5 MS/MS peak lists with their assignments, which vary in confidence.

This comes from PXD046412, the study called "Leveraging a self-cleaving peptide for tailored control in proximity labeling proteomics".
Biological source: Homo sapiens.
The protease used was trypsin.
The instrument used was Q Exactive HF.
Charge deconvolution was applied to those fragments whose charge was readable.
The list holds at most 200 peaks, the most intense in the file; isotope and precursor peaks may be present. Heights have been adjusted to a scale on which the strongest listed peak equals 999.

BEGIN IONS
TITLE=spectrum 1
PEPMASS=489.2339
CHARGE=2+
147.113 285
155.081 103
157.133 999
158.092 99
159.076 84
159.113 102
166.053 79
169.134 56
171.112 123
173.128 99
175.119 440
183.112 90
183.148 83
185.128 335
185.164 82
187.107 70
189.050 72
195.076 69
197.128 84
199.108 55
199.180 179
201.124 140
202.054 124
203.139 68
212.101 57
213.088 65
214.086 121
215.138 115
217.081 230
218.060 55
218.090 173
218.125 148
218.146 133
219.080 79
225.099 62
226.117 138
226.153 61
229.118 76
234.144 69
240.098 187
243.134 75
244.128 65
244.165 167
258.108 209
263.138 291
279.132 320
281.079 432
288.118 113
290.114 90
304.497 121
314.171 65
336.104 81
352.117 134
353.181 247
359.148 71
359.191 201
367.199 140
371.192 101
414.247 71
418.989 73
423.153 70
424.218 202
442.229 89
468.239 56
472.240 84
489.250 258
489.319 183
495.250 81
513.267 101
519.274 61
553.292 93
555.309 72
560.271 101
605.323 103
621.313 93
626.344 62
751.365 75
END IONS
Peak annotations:
ion	m/z
a2	157.133
b2	185.128
y2-CH4SO	217.081
y2	281.079
y3-CH4SO	288.118
int. AAM[+15.9949]	290.114
b3	314.171
y3	352.117
int. IEQ-H2O	353.181
int. IEQ	371.192
y4	423.153
b4-H2O	424.218
b4	442.229
y5-CH4SO	472.240
b5	555.309
b6	626.344
Ranking:
- AIEQLAAM[+15.9949]D 0.99
Explained intensity: 32% | Cleavages seen: 6 of 8 | Precursor neutral mass: 976.453 Da

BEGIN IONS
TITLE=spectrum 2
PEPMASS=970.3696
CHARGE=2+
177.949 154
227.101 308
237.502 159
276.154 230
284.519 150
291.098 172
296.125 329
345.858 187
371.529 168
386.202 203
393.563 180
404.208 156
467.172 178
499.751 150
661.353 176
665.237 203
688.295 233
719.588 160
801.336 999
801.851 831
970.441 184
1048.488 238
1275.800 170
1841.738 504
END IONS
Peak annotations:
ion	m/z
y2	276.154
b3	296.125
Ranking:
- [-17.0265]-QPSQADTGGDDSDEDYEK 0.60
Precursor neutral mass: 1938.725 Da

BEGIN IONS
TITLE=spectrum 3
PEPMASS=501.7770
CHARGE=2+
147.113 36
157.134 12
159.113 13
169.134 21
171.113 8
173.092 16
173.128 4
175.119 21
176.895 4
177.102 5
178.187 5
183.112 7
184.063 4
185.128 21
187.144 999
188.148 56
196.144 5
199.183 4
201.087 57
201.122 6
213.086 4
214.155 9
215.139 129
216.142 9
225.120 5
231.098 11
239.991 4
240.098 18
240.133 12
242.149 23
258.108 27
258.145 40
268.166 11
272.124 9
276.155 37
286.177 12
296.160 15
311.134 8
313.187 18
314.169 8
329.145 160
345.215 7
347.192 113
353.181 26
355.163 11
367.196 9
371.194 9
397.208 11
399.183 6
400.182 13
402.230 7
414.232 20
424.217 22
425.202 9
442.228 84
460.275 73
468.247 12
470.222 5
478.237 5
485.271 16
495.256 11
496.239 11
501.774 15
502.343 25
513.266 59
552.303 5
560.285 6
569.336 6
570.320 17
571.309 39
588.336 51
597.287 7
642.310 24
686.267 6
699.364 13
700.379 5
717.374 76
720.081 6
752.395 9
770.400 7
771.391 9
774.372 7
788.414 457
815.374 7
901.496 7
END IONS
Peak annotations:
ion	m/z
y1	147.113
int. IA-CO	157.134
int. AE-CO	173.092
int. IA	185.128
a2	187.144
a2 isotope	188.148
int. AE	201.087
int. QL-CO	214.155
b2	215.139
b2 isotope	216.142
int. EQ-H2O	240.098
int. QL	242.149
int. EQ	258.108
y2-H2O	258.145
b3-H2O	268.166
y2	276.155
b3	286.177
int. IAE-H2O	296.160
int. AEQ-H2O	311.134
int. QLA	313.187
int. IAE	314.169
int. AEQ	329.145
y3	347.192
int. EQL-H2O	353.181
int. EQL	371.194
b4-H2O	397.208
int. IAEQ	442.228
y4	460.275
precursor++	501.774
y5-H2O	570.320
y5-NH3	571.309
y5	588.336
y6-H2O	699.364
y6	717.374
y7-H2O	770.400
y7-NH3	771.391
y7	788.414
y8	901.496
Ranking:
- TIAEQLAEK 0.99
Explained intensity: 85% | Cleavages seen: 8 of 8 | Precursor neutral mass: 1001.539 Da

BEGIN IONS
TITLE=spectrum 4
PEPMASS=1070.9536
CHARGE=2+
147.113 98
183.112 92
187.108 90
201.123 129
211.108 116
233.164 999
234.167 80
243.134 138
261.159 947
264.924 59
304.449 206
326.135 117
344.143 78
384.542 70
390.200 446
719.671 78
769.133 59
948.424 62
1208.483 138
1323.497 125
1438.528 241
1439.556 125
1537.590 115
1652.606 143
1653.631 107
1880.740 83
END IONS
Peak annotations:
ion	m/z
y1	147.113
a2	233.164
a2 isotope	234.167
b2	261.159
y14	1880.740
Ranking:
- IFFGSHDC[+71.0371]FIYC[+71.0371]C[+71.0371]NMK 0.50
- IQQFDDGGSDEEDIWEEK via the M+1 peak 0.10
Different peptides fit this precursor.
Precursor neutral mass: 2139.893 Da

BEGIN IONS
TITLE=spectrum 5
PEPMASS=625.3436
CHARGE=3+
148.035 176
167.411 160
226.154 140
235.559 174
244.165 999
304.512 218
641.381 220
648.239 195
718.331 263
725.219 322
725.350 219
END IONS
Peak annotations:
ion	m/z
y2-H2O	226.154
y2	244.165
b6	641.381
y6	718.331
Ranking:
- LTALELIAFLATEEDPK 0.60
Precursor neutral mass: 1873.009 Da